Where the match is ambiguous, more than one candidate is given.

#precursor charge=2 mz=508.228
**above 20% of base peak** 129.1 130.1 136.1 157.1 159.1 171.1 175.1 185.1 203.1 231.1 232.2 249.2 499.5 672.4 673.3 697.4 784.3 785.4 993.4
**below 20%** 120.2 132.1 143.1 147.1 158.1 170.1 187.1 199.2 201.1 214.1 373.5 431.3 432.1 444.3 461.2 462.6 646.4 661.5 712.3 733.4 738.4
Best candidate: DDLYGNYR (90%)
Mods: none; Monoisotopic mass: 1014.4407 Da; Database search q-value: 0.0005; From protein: PgPepO oligopeptidase Metallo peptidase MEROPS family M13 (MSMEI_0227, I7FCS2); Organism: Mycolicibacterium smegmatis; Neutral mass: 1014.441 Da
Ion assignments:
imm(Y): 136.1
y1-18: 157.1
y1: 175.1
a2: 203.1
b2: 231.1
parent-18^2: 499.5
y5: 672.4
y5 iso1: 673.3
y6: 785.4

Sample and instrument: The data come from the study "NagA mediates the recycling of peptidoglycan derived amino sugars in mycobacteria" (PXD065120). In terms of species, the sample is from Mycolicibacterium smegmatis. The sample: material: whole cells; medium: Middlebrook 7H9; time: mid-exponential phase (OD600 0.8); genotype: wild type. Enzyme: trypsin. Measured on Orbitrap Fusion. Fragments were measured at unit resolution, so match them within 0.5 m/z.